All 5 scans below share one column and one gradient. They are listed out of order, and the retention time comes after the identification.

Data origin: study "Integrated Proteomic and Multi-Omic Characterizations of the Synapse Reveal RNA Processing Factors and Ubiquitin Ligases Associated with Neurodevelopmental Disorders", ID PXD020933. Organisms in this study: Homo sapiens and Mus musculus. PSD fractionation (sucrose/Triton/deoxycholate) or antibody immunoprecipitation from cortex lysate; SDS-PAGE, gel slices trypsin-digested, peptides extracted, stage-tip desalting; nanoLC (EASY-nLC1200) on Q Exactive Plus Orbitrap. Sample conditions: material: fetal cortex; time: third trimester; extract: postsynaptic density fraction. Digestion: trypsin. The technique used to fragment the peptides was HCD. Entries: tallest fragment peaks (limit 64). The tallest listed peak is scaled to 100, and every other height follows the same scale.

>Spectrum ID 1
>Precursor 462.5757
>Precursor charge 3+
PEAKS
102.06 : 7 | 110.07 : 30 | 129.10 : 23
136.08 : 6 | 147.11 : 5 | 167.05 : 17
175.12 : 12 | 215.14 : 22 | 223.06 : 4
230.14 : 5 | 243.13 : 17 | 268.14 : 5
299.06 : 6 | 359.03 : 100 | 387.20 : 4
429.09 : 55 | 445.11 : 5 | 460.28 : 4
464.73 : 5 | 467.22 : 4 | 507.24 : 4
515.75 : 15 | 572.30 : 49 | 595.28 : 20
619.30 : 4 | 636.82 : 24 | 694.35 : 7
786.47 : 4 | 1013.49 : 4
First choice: LELQEAQDQRR
Est. probability: 99%
Interpreted peaks:
immonium E	102.06
y1+	175.12
a2+	215.14
y3++	230.14
b2+	243.13
y6++	387.20
y8-NH3++	507.24
y8++	515.75
y9++	572.30
y10++	636.82
tR = 27.8 min

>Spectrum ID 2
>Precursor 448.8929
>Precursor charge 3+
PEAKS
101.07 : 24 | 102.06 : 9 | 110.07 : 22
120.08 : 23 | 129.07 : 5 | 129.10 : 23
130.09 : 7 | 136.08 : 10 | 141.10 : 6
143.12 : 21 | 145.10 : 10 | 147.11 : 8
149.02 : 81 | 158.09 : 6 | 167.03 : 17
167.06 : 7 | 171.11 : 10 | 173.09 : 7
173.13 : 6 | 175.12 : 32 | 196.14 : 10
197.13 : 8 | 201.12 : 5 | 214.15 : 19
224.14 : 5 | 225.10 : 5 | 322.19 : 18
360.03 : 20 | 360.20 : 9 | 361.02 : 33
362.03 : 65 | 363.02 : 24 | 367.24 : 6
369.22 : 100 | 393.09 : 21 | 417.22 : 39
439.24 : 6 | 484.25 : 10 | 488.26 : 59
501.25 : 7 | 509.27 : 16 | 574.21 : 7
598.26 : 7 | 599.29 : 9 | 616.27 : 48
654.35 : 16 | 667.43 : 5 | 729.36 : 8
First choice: HSYIDLQAGGGAR
Est. probability: 99%
Interpreted peaks:
immonium Q	101.07
immonium H	110.07
immonium Y	136.08
y1-NH3+	158.09
y1+	175.12
b2+	225.10
y4+	360.20
y5+	417.22
y6+	488.26
b4+	501.25
b5-H2O+	598.26
y7-NH3+	599.29
b5+	616.27
b6+	729.36
tR = 43.5 min

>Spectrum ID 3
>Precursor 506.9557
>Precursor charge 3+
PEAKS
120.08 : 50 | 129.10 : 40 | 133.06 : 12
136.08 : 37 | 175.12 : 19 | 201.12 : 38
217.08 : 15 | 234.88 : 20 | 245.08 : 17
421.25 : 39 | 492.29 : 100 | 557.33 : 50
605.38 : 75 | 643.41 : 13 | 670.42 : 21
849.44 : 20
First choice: KVESLLDELAFVR
Est. probability: 99%
Interpreted peaks:
immonium F	120.08
y1+	175.12
internal-SL	201.12
internal-ES	217.08
internal-DE	245.08
y3+	421.25
y4+	492.29
b5+	557.33
y5+	605.38
b6+	670.42
y7+	849.44
tR = 101.1 min

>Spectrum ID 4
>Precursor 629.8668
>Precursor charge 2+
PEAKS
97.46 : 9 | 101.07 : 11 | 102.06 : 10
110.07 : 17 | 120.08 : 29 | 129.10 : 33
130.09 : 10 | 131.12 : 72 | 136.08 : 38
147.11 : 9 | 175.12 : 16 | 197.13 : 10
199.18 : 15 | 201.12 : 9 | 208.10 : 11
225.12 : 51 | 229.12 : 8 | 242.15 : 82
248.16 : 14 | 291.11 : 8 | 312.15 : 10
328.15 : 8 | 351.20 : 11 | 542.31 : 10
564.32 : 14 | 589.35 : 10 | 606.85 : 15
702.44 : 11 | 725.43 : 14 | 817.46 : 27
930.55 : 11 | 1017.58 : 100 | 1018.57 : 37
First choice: LQSLDLLLDTK
Est. probability: 99%
Interpreted peaks:
immonium Q	101.07
y1-H2O+	129.10
y1-NH3+	130.09
y1+	147.11
internal-SL	201.12
b2-NH3+	225.12
internal-LD	229.12
b2+	242.15
y2+	248.16
b3-NH3+	312.15
y10-H2O++	564.32
y5+	589.35
y6+	702.44
y7+	817.46
y8+	930.55
y9+	1017.58
tR = 105.3 min

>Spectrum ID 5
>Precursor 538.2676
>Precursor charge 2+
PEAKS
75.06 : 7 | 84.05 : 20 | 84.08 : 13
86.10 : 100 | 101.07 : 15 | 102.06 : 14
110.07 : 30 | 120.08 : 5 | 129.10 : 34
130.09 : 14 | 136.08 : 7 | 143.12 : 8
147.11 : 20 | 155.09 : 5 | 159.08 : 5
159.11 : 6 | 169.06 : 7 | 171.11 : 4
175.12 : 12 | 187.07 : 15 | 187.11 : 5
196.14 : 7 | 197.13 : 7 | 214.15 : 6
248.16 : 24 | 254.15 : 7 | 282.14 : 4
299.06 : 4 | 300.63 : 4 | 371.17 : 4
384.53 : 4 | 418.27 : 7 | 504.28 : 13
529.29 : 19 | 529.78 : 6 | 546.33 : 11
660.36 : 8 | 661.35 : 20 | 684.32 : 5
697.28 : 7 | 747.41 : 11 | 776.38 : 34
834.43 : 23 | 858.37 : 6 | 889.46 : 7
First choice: EGLDDQGLTK
Est. probability: 99%
Interpreted peaks:
immonium E-H2O	84.05
immonium K-NH3	84.08
immonium L/I	86.10
immonium Q	101.07
a1+	102.06
y1-H2O+	129.10
y1-NH3+	130.09
internal-GL-CO	143.12
y1+	147.11
a2+	159.08
b2-H2O+	169.06
internal-GL	171.11
b2+	187.07
y2+	248.16
b3-H2O+	282.14
y4+	418.27
y5+	546.33
y6+	661.35
b7-H2O+	697.28
y7+	776.38
y8+	889.46
tR = 37.6 min